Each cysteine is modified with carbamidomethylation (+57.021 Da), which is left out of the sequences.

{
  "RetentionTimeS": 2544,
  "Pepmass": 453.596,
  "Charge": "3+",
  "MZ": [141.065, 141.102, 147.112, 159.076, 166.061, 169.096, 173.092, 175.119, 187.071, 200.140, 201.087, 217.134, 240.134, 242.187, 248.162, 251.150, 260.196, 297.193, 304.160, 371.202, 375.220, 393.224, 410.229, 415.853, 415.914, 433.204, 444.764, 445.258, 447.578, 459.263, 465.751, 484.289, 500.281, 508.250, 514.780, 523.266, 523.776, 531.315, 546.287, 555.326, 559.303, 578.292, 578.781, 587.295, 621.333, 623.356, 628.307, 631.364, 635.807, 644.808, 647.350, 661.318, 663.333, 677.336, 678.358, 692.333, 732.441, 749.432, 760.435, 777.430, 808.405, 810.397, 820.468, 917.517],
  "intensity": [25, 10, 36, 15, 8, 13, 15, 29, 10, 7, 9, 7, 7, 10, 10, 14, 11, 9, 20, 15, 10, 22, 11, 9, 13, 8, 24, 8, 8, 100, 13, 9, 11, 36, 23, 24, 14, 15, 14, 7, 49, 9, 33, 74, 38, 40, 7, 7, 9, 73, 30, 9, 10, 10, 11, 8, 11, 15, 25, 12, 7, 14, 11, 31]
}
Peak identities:
  175.119 y1 +R
  393.224 y3 +AF
  508.250 y4 +D
  621.333 y5 +I
  749.432 y6 +K
  375.220 y6²⁺
  820.468 y7 +A
  917.517 y8 +P
  459.263 y8²⁺
  523.776 y9²⁺ +E
  559.303 y10²⁺ +A
  623.356 y11²⁺ +K
  242.187 b2 +IK
  514.780 y9-H2O²⁺
  297.193 internal-PAK
Hits: {"IKAEPAKIDAFR": "almost certain"}
Mods: none | Formula: C62H103N17O17 | Calculated monoisotopic mass: 1357.7718 Da | Observed mass: 1357.766 Da

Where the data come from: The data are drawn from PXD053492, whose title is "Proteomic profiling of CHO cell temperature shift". Derived from Cricetulus griseus. Sample conditions: strain: CHO-K1 (monoclonal antibody producing); material: cells; medium: SFM-II; treatment: 37 °C (no shift). The proteins were cleaved with trypsin. Instrument: Orbitrap Eclipse, HCD.